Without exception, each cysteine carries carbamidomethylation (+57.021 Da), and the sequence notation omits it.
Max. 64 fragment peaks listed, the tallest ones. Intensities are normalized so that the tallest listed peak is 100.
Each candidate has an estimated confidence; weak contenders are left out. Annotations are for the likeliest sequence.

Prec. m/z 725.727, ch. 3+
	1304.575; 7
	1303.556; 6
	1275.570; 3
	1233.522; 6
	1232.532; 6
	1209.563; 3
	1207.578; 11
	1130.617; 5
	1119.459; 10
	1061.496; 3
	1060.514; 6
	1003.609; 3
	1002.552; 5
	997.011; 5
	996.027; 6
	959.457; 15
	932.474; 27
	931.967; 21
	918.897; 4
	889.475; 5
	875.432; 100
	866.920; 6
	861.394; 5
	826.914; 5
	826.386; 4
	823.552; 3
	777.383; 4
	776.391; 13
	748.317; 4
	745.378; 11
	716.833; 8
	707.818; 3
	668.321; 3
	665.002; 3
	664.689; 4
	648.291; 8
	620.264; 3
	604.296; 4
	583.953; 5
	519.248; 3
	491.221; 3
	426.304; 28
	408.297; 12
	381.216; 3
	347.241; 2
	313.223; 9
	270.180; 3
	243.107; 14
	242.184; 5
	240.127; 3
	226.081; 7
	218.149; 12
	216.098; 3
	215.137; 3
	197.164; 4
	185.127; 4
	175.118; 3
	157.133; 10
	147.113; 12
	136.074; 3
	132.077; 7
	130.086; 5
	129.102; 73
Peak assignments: 875.432: y14++; 426.304: b4; 932.474: y15++ isotope; 931.967: y15++; 776.391: y6; 408.297: b4-H2O; 745.378: y12++; 157.133: a2; 313.223: b3; 648.291: y5; 866.920: y14-NH3++; 996.027: y16++; 826.914: y13++; 1130.617: y9; 1002.552: y8; 889.475: y7; 242.184: internal-LK; 185.127: b2; 136.074: Imm-Y; 216.098: internal-QS; 519.248: y4; 175.118: y1
Best match: ALKLPYTEEQLIKEEQSR [99%]
Modified residues: none; Molecular formula: C96H159N25O32; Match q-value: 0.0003; Protein: RNA-binding protein RO60 (rop-1, Q27274); Position in protein: 312-329; Protein's organism: Caenorhabditis elegans; Residues the ladder does not order: A1-L2, T7-E9, E15-S17

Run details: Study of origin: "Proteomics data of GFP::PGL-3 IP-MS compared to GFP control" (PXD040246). This sample is of Caenorhabditis elegans origin. Recorded for this sample: material: embryos; treatment: heat stress (26 °C); extract: GFP-Trap immunoprecipitation. Proteins were subjected to digestion with trypsin. Which instrument and fragmentation? Orbitrap Exploris 480 and HCD.